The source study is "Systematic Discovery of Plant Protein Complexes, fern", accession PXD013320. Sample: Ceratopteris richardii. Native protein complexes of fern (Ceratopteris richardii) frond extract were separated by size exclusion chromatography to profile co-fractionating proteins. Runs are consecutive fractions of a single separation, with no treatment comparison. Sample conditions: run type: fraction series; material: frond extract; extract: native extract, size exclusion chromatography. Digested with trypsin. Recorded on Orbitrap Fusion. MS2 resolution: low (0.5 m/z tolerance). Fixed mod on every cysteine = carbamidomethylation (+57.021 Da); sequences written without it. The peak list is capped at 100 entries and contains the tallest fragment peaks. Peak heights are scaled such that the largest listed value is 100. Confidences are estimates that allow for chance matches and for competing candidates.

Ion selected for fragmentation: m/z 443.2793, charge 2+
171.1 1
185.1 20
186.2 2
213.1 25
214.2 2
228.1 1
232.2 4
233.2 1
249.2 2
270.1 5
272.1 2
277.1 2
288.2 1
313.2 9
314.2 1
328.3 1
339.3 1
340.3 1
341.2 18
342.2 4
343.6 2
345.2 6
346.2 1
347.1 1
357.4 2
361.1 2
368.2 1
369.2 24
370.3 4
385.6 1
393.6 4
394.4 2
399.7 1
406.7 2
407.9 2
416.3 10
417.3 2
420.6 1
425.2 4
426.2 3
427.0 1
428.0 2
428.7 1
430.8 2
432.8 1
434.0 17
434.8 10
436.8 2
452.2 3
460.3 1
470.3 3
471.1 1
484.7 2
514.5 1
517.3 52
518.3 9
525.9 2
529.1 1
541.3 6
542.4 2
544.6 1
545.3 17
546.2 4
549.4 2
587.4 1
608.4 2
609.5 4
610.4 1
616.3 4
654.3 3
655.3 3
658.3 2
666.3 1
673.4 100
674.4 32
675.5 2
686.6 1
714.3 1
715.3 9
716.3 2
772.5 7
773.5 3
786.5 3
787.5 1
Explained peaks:
mz,ion
185.1,a2
213.1,b2
232.2,y2
270.1,b3
341.2,a4
345.2,y3
369.2,b4
370.3,b4 iso1
416.3,y4
417.3,y4 iso1
434.0,p-H2O++
470.3,b5
517.3,y5
518.3,y5 iso1
541.3,b6
542.4,b6 iso1
616.3,y6
654.3,b7
673.4,y7
674.4,y7 iso1
786.5,y8
787.5,y8 iso1
Peptide candidates:
1. VLGVTALGR: very high, 99%
Modified residues: none
Precursor error: -0.3 ppm
Intensity explained: 69%
Bond coverage: 7 of 8
Organism: Ceratopteris richardii
Neutral mass: 884.544 Da